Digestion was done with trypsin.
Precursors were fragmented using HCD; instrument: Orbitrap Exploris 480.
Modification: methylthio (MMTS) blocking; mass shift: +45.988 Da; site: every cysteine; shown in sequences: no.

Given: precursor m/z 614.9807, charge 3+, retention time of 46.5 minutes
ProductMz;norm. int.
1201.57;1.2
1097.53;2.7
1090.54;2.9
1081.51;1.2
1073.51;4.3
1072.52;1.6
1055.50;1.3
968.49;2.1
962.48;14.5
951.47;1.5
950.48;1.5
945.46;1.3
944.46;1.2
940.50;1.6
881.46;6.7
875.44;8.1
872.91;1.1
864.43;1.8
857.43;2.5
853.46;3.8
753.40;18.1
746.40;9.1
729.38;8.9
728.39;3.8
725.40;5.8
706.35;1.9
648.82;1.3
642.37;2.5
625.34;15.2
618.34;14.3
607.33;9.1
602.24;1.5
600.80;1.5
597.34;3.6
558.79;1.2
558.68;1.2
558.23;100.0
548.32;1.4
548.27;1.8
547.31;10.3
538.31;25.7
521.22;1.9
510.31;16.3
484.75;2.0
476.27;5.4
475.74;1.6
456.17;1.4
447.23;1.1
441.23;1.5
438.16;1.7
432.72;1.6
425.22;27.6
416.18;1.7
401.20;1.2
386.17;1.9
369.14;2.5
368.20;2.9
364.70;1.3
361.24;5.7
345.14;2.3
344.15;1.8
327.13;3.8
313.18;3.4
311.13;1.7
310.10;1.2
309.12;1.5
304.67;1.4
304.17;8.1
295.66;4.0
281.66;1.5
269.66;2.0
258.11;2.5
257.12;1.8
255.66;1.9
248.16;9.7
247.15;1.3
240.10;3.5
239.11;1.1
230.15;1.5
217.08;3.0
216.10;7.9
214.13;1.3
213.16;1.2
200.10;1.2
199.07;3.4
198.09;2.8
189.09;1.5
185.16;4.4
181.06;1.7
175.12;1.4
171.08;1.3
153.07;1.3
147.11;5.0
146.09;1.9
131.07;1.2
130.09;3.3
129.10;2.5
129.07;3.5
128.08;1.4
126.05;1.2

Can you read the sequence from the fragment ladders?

The precursor ion (m/z 614.9807, charge 3+) has a neutral mass of 1841.920 Da.

y fragments, read from the C-terminus, starting with one water and one proton (19.018):
y1 147.11: +128.09 = K
y2 248.16: +101.05 = T
y3 361.24: +113.08 = L/I
y4 476.27: +115.03 = D
y5 547.31: +71.04 = A
y6 618.34: +71.03 = A
y7 746.40: +128.06 = Q
y8 875.44: +129.04 = E
y9 962.48: +87.04 = S
y10 1090.54: +128.06 = Q
Step from the final y ion to the whole peptide (MH+): 752.39 = an unread stretch

b series | from N-terminus | start H+ (1.007):
b2 214.13: +213.12 = a gap consistent with G + R, or N + V
b4 425.22: +211.09 = a gap consistent with N + P
b5 538.31: +113.09 = L/I
b6 625.34: +87.03 = S
b7 753.40: +128.06 = Q
b8 881.46: +128.06 = Q
b9 968.49: +87.03 = S
b10 1097.53: +129.04 = E

The steps fix [gap 213.12][gap 211.09]LSQQSEQAADLTK, where a mass stands for residues that they leave open. Each L may be isoleucine.

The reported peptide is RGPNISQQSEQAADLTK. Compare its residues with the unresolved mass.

RG weighs 213.123, for the gap of 213.12.
PN weighs 211.096, for the gap of 211.09.
The peptide's calculated mass is 1841.923 Da.

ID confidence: almost certain
Annotated peaks: b4 425.22, b5 538.31, b7 753.40, a5 510.31, b6 625.34, y9 962.48, y6 618.34, y5 547.31, y2 248.16, y7 746.40, b6-18 607.33, y7-17 729.38, y8 875.44, b6-18^2 304.17, int SQ 216.10, b8 881.46, a7 725.40, y3 361.24, y4 476.27, y1 147.11, y10-17 1073.51, a8 853.46, int QSE-18 327.13, y7-18 728.39, a6 597.34, int EQ-18 240.10, b6^2 313.18, int SE-18 199.07, y1-17 130.09, int SE 217.08, y10 1090.54, b7-18^2 368.20, int SQ-18 198.09, b10 1097.53, int EQ 258.11, y1-18 129.10, y8-18 857.43, int QSE 345.14, b9 968.49, b9^2 484.75, b5^2 269.66, int QAAD 386.17, b8-17 864.43, int QQ 257.12, int SQQ 344.15, int SEQA 416.18, b8-17^2 432.72, y10-18 1072.52, b9-18^2 475.74, a9 940.50, y11-18^2 600.80, b9-17 951.47, y2-18 230.15, b9-18 950.48, int SE-28 189.09, b8^2 441.23, y9-18 13C 945.46, b12^2 648.82, y7-18^2 364.70, b2 214.13, int QA 200.10, int ADLT 401.20, y9-18 944.46, y11-17 1201.57